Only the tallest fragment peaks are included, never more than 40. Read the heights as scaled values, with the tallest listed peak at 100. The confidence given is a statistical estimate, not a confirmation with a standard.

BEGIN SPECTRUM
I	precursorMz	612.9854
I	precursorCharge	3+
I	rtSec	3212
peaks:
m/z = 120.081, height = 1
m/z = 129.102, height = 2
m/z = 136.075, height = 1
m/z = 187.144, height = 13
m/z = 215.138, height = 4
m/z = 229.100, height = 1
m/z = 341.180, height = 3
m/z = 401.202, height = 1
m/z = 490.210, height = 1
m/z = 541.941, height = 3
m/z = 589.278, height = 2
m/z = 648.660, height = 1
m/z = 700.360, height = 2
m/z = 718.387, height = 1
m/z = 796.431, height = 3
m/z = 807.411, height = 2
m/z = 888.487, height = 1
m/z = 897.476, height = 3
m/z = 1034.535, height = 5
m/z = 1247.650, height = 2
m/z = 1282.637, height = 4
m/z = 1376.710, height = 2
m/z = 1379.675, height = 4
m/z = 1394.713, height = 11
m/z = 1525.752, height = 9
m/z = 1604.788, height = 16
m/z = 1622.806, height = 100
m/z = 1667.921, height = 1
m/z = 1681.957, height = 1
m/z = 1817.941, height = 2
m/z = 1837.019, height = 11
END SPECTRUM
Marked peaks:
y3 +PPQ 341.180
y7 796.431
y8 +T 897.476
y9 +H 1034.535
y11 +NV 1247.650
y12 +F 1394.713
y13 +M 1525.752
y14 +P 1622.806
b2 +TL 215.138
y12-H2O 1376.710
y14-H2O 1604.788
a2 187.144
PM internal 229.100
PMFN internal 490.210
PMFNV internal 589.278
F immonium 120.081
Candidate peptides: {"TLPMFNVHTGERLPPQ": 0.99}
Error: -0.5 ppm
Share of listed intensity explained: 82%
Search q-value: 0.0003
Protein's organism: Bos taurus
Measured neutral mass: 1835.934 Da

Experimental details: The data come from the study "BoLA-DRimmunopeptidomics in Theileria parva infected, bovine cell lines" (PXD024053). Material from Bos taurus was analysed. Protease: none.